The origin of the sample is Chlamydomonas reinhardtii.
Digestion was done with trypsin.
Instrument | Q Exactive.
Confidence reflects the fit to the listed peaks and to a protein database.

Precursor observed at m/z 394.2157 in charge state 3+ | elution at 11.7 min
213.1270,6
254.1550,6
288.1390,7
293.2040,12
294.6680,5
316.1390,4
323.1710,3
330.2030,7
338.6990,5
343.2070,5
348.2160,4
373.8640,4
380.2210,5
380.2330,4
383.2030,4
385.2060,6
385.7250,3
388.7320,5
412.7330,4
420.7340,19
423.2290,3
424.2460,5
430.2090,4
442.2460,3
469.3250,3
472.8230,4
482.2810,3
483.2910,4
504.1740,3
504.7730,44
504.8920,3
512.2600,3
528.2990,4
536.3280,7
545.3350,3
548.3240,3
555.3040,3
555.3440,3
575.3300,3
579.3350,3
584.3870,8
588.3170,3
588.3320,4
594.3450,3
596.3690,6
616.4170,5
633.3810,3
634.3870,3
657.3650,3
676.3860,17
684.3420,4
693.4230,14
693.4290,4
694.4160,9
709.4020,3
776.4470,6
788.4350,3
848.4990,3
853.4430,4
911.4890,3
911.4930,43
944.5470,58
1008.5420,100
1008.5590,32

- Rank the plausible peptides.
  ATPAM[Oxidation]PPARPR, probability 0.99

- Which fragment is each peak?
  596.3690 y5+; 693.4230 y6+; 420.7340 y7++; 911.4890 y8+; 1008.5420 y9+; 555.3040 y10++; 338.6990 y6-NH3++; 388.7320 y7-CH4SO++; 944.5470 y9-CH4SO+; 323.1710 b4-H2O+

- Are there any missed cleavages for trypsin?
  No missed cleavages.

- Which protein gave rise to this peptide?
  Uncharacterized protein (CHLRE_02g077200v5, A0A2K3E093), residues 47 to 57.

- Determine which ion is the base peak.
  It is y9+ at m/z 1008.5420: the last 9 residues (PAMPPARPR), charge 1+.

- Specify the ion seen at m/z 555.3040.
  That's y10++ at m/z 555.3040, in other words the last 10 residues (TPAMPPARPR), charge 2+.